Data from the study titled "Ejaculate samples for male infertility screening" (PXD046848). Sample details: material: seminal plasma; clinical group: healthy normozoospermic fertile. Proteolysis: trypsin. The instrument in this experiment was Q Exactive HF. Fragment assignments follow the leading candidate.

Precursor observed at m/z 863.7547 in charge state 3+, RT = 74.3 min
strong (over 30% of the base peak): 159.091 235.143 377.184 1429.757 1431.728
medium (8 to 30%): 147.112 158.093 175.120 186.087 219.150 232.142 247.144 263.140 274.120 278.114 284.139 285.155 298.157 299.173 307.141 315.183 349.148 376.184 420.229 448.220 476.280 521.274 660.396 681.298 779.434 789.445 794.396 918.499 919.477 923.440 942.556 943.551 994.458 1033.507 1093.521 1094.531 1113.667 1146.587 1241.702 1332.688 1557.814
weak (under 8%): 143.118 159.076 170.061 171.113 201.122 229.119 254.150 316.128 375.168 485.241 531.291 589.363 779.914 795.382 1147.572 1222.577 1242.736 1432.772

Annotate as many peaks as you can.
147.112 is y1 | 307.141 is y2 | 420.229 is y3 | 521.274 is y4 | 681.298 is y5 | 794.396 is y6 | 923.440 is y7 | 994.458 is y8 | 1093.521 is y9 | 1222.577 is y10 | 247.144 is b2 | 376.184 is b3 | 1094.531 is b10 | 219.150 is a2 | 349.148 is internal NYA | 375.168 is internal IC(+57.02)T | 159.091 is imm W

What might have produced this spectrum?
* FVELGLSNYASWEVAEIC(+57.02)TLC(+57.02)K (near certain)
Likely interfering peptide: VYNAVANLWKPWLDEEAISTLR [z=3] - 175.120 is y1 | 263.140 is b2 | 448.220 is b4 | 476.280 is y4 | 589.363 is y5 | 789.445 is y7 | 1033.507 is y9 | 1557.814 is y13